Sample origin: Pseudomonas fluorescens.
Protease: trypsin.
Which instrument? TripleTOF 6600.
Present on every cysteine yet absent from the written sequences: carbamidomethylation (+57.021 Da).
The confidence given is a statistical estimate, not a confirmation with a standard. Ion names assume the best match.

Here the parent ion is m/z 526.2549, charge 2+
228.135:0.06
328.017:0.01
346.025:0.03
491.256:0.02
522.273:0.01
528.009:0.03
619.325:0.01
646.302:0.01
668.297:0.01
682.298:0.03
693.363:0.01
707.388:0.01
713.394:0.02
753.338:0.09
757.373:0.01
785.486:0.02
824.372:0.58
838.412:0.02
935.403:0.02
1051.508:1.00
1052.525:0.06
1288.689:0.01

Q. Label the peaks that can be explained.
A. 522.273 -> y_4; 682.298 -> y_5 +C; 753.338 -> y_6 +A; 824.372 -> y_7 +A; 228.135 -> b_2 +VQ; 935.403 -> y_8-NH3; 1051.508 -> p

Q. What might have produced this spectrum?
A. VQAACEFAR
Probability correct: 99%

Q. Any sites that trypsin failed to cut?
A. None.